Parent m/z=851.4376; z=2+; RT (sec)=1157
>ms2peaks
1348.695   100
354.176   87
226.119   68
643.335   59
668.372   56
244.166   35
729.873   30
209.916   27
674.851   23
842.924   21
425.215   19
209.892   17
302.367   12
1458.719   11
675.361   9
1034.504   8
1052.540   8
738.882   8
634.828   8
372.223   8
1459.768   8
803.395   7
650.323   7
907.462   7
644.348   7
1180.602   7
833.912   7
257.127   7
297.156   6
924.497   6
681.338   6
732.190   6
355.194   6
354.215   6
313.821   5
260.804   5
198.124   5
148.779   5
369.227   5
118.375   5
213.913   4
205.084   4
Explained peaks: 244.166 -> y2+, 372.223 -> y3+, 668.372 -> y6+, 924.497 -> y8+, 1052.540 -> y9+, 1180.602 -> y10+, 1348.695 -> y12+, 674.851 -> y12++, 738.882 -> y13++, 226.119 -> b2+, 354.176 -> b3+, 650.323 -> b6+, 1034.504 -> b9+, 1458.719 -> b13+, 354.215 -> y3-H2O+, 355.194 -> y3-NH3+, 907.462 -> y8-NH3+, 198.124 -> a2+, 842.924 -> precursor-NH3++, 297.156 -> internal-QPA, 425.215 -> internal-QQPA
Leading candidate: PQQPAQQQQPAQQPK - confident
Molecular formula: C72H116N24O24
Calculated mass: 1700.8594 Da
Error: +0.7 ppm
Explained intensity: 67%
Cleavages seen: 8 of 14
Protein: Cyclin-K (CCNK, O75909)
Protein positions: 307-321
Neutral mass: 1700.861 Da
Stretches of unproven order: P1-Q2, P4-A5, P10-Q12, P14-K15

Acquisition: Source organism: Homo sapiens. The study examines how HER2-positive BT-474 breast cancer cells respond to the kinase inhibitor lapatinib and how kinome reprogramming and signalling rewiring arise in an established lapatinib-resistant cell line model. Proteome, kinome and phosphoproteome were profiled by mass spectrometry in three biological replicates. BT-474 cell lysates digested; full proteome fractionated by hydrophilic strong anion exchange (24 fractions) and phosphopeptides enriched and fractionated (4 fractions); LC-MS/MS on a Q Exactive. Sample details: material: cultured breast cancer cells; fraction: 01. The data were collected using HCD fragmentation.